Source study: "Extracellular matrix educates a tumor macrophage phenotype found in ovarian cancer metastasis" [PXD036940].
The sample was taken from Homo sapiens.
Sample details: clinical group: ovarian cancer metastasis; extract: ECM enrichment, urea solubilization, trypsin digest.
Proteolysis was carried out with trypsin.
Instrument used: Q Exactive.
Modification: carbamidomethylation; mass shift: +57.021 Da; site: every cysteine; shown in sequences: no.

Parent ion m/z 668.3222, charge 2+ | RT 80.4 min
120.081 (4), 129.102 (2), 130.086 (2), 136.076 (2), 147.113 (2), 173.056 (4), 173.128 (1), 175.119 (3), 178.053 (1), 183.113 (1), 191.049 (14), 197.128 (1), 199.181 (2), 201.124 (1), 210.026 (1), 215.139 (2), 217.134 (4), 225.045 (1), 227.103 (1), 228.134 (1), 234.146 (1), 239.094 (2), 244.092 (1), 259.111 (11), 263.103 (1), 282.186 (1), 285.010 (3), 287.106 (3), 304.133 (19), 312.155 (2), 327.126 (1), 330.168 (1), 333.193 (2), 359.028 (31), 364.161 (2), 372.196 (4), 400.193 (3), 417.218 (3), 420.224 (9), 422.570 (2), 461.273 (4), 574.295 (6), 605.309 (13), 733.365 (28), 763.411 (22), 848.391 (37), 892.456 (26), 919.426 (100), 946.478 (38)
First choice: [Carbamyl]-M[Oxidation]LLADQGQSWK (probable, 90%)
Elemental formula: C57H90N16O19S; Calculated monoisotopic mass: 1334.6289 Da; Error: +0.7 ppm; Explained intensity: 54%; Backbone bonds with an ion: 9 of 10; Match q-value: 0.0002; Taxon: Homo sapiens; Precursor neutral mass: 1334.630 Da; Residues whose order the peaks leave open: G7-Q8
Annotation:
y1-H2O: 129.102
y1-NH3: 130.086
y1: 147.113
b1: 191.049
internal DQ: 244.092
b2: 304.133
y2: 333.193
b3: 417.218
y3: 420.224
y5: 605.309
y6: 733.365
y7: 848.391
y8: 919.426